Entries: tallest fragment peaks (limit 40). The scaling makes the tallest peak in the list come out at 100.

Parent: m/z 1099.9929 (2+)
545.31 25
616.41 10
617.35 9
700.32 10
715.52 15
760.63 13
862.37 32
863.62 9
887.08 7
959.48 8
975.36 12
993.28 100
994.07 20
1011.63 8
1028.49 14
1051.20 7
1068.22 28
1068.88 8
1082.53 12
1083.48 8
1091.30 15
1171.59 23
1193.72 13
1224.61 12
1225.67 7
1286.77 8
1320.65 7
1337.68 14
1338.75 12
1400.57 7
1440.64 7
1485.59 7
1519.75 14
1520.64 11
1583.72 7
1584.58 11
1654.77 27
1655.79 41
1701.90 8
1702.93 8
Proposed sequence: VDPDAGEDDNPVIM[Oxidation]VAPDGEK
Est. probability: 99%
PTMs: oxidation on M14; Molecular formula: C91H143N23O38S; Theoretical neutral mass: 2197.9685 Da; Explained intensity: 56%; Bonds covered: 9 of 20; Neutral mass: 2197.971 Da
Identified fragments:
545.31 → y5
616.41 → y6
715.52 → y7
862.37 → y8
1171.59 → y11
1701.90 → y16
887.08 → y17++
993.28 → y19++
1028.49 → b10
1224.61 → b12
1337.68 → b13
1583.72 → b15
1654.77 → b16
1320.65 → b13-NH3
1091.30 → prec-H2O++
1225.67 → b12 isotope
1338.75 → b13 isotope
1702.93 → y16 isotope

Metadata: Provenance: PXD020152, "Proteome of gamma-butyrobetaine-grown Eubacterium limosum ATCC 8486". Species sampled: Eubacterium limosum. Sample details: strain: ATCC 8486; genome: CP019962.1; material: cells; treatment: gamma-butyrobetaine as growth substrate; dose: 50 mM; medium: defined anaerobic low salt medium. The sample was digested using trypsin. Measured on Orbitrap Fusion. Fragments were measured at unit resolution, so match them within 0.5 m/z.